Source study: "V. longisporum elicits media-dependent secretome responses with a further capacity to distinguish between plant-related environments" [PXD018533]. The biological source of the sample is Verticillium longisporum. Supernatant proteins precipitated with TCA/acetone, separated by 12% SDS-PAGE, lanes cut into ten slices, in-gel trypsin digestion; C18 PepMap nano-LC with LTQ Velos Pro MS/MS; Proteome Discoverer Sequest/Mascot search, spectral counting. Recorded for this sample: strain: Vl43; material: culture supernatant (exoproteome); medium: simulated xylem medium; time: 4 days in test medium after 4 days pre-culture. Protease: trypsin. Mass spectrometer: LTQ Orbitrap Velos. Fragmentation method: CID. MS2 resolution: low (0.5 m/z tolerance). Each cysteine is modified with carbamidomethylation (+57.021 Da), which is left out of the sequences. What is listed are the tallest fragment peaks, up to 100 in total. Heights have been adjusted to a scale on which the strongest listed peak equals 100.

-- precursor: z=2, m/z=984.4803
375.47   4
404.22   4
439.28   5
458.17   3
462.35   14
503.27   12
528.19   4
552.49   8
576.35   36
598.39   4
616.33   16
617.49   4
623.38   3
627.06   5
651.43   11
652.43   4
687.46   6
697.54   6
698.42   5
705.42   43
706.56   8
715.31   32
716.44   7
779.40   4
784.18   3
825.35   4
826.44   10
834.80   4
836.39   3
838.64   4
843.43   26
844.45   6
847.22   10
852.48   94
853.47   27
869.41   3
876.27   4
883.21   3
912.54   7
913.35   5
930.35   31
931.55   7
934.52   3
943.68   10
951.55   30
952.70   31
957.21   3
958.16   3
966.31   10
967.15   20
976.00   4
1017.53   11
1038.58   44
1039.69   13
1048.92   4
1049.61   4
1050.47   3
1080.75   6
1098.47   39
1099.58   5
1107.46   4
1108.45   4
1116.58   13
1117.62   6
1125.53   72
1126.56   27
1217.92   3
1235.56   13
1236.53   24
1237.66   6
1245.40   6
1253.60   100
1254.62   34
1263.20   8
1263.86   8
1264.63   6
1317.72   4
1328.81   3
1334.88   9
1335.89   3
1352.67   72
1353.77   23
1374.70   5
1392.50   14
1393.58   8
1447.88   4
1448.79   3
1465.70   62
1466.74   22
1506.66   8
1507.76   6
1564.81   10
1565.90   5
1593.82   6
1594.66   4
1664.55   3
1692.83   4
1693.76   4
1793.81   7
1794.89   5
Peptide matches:
  M[Oxidation]GAQVLVQSSVFENSAER (firm)
Molecular formula: C82H134N24O30S | Calculated monoisotopic mass: 1966.9418 Da | Mass error: +2.1 ppm | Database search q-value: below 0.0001 | Order not shown by the fragments: M1-A3, A16-E17
Fragment ions:
404.22: b4
462.35: y4
503.27: b5
576.35: y5
598.39: b6-H2O
616.33: b6
617.49: b6 13C
705.42: y6
706.56: y6 13C
715.31: b7
716.44: b7 13C
825.35: b8-H2O
826.44: b8-NH3
843.43: b8
844.45: b8 13C
847.22: y15²⁺
852.48: y7
853.47: y7 13C
912.54: b9-H2O
930.35: b9
934.52: y8-NH3
951.55: y8
1017.53: b10
1038.58: y9
1039.69: y9 13C
1098.47: b11-H2O
1107.46: y10-H2O
1116.58: b11
1117.62: b11 13C
1125.53: y10
1126.56: y10 13C
1236.53: y11-NH3
1237.66: y11-NH3 13C
1253.60: y11
1254.62: y11 13C
1263.86: b12
1352.67: y12
1353.77: y12 13C
1374.70: b13-H2O
1392.50: b13
1393.58: b13 13C
1447.88: y13-H2O
1465.70: y13
1466.74: y13 13C
1506.66: b14
1507.76: b14 13C
1564.81: y14
1565.90: y14 13C
1593.82: b15
1594.66: b15 13C
1692.83: y15
1693.76: y15 13C
1793.81: b17
1794.89: b17 13C